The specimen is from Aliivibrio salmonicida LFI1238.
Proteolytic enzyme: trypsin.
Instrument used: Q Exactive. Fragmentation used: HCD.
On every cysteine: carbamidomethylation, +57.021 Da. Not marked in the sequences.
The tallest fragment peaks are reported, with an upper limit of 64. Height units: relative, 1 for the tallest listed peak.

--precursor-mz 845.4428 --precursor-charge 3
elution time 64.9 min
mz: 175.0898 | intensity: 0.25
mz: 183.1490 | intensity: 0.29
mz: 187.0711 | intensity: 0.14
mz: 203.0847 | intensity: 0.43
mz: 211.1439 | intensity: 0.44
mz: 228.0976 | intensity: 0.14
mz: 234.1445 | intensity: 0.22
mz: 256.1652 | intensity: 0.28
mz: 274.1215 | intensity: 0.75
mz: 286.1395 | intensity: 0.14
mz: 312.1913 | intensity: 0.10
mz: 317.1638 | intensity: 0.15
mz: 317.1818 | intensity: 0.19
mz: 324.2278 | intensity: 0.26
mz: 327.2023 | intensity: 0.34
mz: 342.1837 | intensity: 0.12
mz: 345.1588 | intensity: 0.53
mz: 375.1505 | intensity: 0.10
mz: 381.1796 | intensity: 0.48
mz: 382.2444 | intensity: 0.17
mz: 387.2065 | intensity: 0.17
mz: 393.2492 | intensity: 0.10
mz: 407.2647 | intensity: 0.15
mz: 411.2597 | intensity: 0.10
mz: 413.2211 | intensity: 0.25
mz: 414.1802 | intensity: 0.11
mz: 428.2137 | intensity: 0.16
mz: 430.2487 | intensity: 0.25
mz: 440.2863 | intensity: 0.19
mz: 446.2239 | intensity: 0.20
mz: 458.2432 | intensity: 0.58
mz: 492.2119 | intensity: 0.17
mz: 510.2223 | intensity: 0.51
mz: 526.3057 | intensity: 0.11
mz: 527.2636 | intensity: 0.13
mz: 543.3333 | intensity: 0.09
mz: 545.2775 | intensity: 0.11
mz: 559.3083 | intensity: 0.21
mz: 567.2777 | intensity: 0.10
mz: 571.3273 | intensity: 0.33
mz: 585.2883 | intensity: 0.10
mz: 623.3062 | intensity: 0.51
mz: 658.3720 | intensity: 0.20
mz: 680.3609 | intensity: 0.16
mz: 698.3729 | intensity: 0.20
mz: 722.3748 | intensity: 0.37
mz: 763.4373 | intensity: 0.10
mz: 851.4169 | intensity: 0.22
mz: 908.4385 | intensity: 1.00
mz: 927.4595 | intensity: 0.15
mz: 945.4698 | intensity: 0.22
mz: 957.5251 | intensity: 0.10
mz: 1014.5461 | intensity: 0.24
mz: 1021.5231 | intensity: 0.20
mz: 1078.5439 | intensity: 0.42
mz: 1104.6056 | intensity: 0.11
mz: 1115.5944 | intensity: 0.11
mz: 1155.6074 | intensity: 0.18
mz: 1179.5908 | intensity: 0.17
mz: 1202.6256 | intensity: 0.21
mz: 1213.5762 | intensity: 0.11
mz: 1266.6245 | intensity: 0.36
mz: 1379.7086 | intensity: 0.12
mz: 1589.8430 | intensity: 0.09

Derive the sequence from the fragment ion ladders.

The precursor at m/z 845.4428 with charge 3+ has a neutral mass of 2533.307 Da.

In the y series, reading runs from the C-terminus and begins at water plus a proton (19.018):
y2 234.1445: +215.1267 = tentatively K + S, order unknown
y3 381.1796: +147.0351 = M(+15.99)
y4 510.2223: +129.0427 = E
y5 623.3062: +113.0839 = L/I
y6 722.3748: +99.0686 = V
y7 851.4169: +129.0421 = E
y8 908.4385: +57.0216 = G
y9 1021.5231: +113.0846 = L/I
y10 1078.5439: +57.0208 = G
y11 1179.5908: +101.0469 = T
y12 1266.6245: +87.0337 = S
y13 1379.7086: +113.0841 = L/I
y15 1589.8430: +210.1344 = tentatively L/I + P, order unknown
Last y ion to whole peptide (MH+): 944.47 = an unassigned stretch

The b series goes from the N-terminus, and its starting value is a proton (1.007):
b2 203.0847: +202.0774 = tentatively A + M, or D + S, or T + T, order unknown
b3 274.1215: +71.0368 = A
b4 345.1588: +71.0373 = A
b5 458.2432: +113.0844 = L/I
b6 571.3273: +113.0841 = L/I
b? 945.4698: +374.1425 = an unassigned stretch
b? 1155.6074: +210.1376 = tentatively L/I + P, order unknown

What the steps support is [202.0774]AALL[374.1425][210.1376]LSTGLGEVLEM[+15.9949][215.1267]; they leave the rest open. I and L are not distinguished.

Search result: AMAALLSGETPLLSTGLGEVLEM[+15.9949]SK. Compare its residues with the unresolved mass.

- AM: calculated 202.078, observed 202.0774
- SGET: calculated 374.144, observed 374.1425
- PL: calculated 210.137, observed 210.1376
- SK: calculated 215.127, observed 215.1267
Whole peptide: calculated 2533.302 Da, measured 2533.307.

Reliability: almost certain
Fragment matches: 234.1445 y2; 381.1796 y3; 510.2223 y4; 623.3062 y5; 722.3748 y6; 851.4169 y7; 908.4385 y8; 1021.5231 y9; 1078.5439 y10; 1179.5908 y11; 1266.6245 y12; 1379.7086 y13; 1589.8430 y15; 203.0847 b2; 274.1215 b3; 345.1588 b4; 458.2432 b5; 571.3273 b6; 945.4698 b10; 1155.6074 b12; 317.1818 y3-64; 446.2239 y4-64; 492.2119 y4-18; 559.3083 y5-64; 658.3720 y6-64; 957.5251 y9-64; 1014.5461 y10-64; 1115.5944 y11-64; 1202.6256 y12-64; 927.4595 b10-18; 175.0898 a2; 317.1638 a4; 430.2487 a5; 543.3333 a6; 183.1490 internal-PL-28; 187.0711 internal-GE; 211.1439 internal-PL; 256.1652 internal-AAL; 286.1395 internal-GEV; 312.1913 internal-TPL; 324.2278 internal-PLL; 375.1505 internal-SGET; 387.2065 internal-MAAL; 411.2597 internal-PLLS